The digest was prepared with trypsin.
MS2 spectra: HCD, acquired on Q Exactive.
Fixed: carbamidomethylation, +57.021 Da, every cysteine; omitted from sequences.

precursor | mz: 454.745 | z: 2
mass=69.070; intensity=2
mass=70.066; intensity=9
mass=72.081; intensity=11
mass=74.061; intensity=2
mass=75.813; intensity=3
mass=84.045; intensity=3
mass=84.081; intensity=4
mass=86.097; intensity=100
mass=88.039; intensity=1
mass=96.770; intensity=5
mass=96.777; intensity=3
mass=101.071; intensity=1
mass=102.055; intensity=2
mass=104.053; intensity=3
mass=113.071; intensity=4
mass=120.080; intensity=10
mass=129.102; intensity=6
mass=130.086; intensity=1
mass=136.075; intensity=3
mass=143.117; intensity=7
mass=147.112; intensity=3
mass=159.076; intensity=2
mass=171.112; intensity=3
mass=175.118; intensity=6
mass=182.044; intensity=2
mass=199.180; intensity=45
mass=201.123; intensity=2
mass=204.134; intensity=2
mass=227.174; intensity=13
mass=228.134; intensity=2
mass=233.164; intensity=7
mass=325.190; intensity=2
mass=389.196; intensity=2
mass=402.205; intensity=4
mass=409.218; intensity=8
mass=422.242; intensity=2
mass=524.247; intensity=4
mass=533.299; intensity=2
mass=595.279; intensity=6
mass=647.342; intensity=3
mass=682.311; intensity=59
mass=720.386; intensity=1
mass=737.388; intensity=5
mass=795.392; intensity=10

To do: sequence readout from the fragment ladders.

Precursor neutral mass is 907.475 Da (m/z 454.745, charge state 2+).

y ladder as read from the C-terminus, with water plus a proton (19.018) as the base:
y1 175.118: +156.100 = R
y3 409.218: +234.100 = a mass that would fit A + Y, or F + S, or H + P
y4 524.247: +115.029 = D
y5 595.279: +71.032 = A
y6 682.311: +87.032 = S
y7 795.392: +113.081 = L/I
From the final y ion to the whole peptide (MH+): 113.09 = L/I

b series, N-terminal end first, starting from the mass of a proton (1.007):
b2 227.174: +226.167 = a gap consistent with L/I + L/I
b(n) 647.342: +420.168 = residues not identified by this step
(MH+ - H2O) less the final b ion: 243.13 = a mass that would fit D + K, or R + S

Joining the ladders at b 647.342 and y 409.218: 147.07 = F
Joining the ladders at b 647.342 and y 175.118: 87.03 = S

matched_peptide = ILSADFSR; calculated_mass = 907.476 Da. The steps do not tell L from I, so the letters chosen there are not shown by the ladders.

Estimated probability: 0.99
Marked peaks: y1 (175.118) | y3 (409.218) | y4 (524.247) | y5 (595.279) | y6 (682.311) | y7 (795.392) | b2 (227.174) | b6 (647.342) | y7-18^2 (389.196) | a2 (199.180) | internal SA (159.076) | internal LS (201.123) | imm(L/I) (86.097) | imm(D) (88.039) | imm(F) (120.080)